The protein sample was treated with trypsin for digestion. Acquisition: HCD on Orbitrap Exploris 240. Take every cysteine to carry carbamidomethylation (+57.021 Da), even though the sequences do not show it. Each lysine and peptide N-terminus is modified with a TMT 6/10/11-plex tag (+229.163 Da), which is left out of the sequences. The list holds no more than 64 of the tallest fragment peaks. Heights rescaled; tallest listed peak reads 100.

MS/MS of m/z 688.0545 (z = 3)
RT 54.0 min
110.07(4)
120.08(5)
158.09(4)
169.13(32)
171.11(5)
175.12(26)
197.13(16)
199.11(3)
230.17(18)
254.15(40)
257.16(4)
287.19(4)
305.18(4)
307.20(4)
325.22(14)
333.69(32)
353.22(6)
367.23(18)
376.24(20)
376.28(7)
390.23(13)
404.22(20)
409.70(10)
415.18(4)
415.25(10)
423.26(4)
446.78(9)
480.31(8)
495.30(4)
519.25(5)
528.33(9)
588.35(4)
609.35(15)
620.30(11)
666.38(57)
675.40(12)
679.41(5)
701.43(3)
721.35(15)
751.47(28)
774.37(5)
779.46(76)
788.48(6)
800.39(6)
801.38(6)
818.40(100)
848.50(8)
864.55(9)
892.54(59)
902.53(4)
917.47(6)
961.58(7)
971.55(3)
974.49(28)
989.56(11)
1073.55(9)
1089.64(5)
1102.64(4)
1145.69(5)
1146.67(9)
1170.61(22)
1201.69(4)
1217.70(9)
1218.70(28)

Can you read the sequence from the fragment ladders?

The precursor appears at m/z 688.0545 with charge 3+; its neutral mass is 2061.142 Da.

y fragments, read from the C-terminus, starting with one water and one proton (19.018):
y1 175.12: +156.10 = R
y3 404.22: +229.10 = a mass that would fit Q + T
y4 519.25: +115.03 = D
y5 620.30: +101.05 = T
y6 721.35: +101.05 = T
y7 818.40: +97.05 = P
y8 917.47: +99.07 = V
y9 974.49: +57.02 = G
y10 1073.55: +99.06 = V
y11 1170.61: +97.06 = P
What is left from the last y ion to MH+: 891.54 = a stretch that the mass alone does not identify

b series, reading in from the N-terminus, initial value a proton (1.007):
b1 367.23: +366.22 = H with the terminal +229.16
b2 480.31: +113.08 = L/I
b3 609.35: +129.04 = E
b4 666.38: +57.03 = G
b5 779.46: +113.08 = L/I
b6 892.54: +113.08 = L/I
b? 1145.69: +253.15 = a mass that would fit P + R

From these steps alone: HLEGLLPVGVPTTD(229.10 Da)R. Any L could be I.

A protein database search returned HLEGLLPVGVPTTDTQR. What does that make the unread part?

229.10: TQ, 229.106 by calculation
Calculated mass 2061.142 Da; observed 2061.142 Da.

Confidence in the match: almost certain, 99%
Marked peaks: 175.12 y1 | 404.22 y3 | 519.25 y4 | 620.30 y5 | 721.35 y6 | 818.40 y7 | 409.70 y7 2+ | 917.47 y8 | 974.49 y9 | 1073.55 y10 | 1170.61 y11 | 367.23 b1 | 480.31 b2 | 609.35 b3 | 305.18 b3 2+ | 666.38 b4 | 333.69 b4 2+ | 779.46 b5 | 390.23 b5 2+ | 892.54 b6 | 446.78 b6 2+ | 495.30 b7 2+ | 1145.69 b9 | 158.09 y1-NH3 | 800.39 y7-H2O | 801.38 y7-NH3 | 751.47 a5 | 864.55 a6 | 169.13 internal PV-CO | 171.11 internal GL | 197.13 internal PV | 199.11 internal PT | 254.15 internal PVG | 353.22 internal PVGV | 415.18 internal PTTD | 110.07 imm. H | 230.17 cleaved tag